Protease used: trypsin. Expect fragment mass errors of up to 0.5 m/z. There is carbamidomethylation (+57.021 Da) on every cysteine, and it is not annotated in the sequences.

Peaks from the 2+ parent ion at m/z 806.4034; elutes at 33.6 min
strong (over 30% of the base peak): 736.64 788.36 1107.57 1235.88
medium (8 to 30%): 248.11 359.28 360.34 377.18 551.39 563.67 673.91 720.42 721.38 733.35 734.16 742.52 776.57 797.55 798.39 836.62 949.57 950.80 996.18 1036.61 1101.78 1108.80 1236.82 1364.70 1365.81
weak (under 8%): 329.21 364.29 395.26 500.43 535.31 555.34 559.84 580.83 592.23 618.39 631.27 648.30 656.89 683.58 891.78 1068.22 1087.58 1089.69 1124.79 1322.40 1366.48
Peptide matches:
* GFSSDARDLSAKETK (prob. 0.99)
Elemental formula: C67H110N20O26
Calculated mass: 1610.7900 Da
Precursor mass error: +1.4 ppm
Explained intensity: 49%
Cleavages seen: 9 of 14
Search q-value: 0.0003
Neutral mass: 1610.792 Da
Stretches of unproven order: G1-D5, A6-R7
Matched peaks:
| m/z | ion |
|---|---|
| 248.11 | y2 |
| 359.28 | y3-H2O |
| 377.18 | y3 |
| 559.84 | y10++ |
| 618.39 | b12++ |
| 721.38 | b7 |
| 733.35 | b14++ |
| 776.57 | y7 |
| 797.55 | precursor-H2O++ |
| 836.62 | b8 |
| 891.78 | y8 |
| 949.57 | b9 |
| 1036.61 | b10 |
| 1089.69 | b11-H2O |
| 1101.78 | y10-NH3 |
| 1107.57 | b11 |
| 1235.88 | b12 |
| 1236.82 | b12 13C |
| 1364.70 | b13 |
| 1365.81 | b13 13C |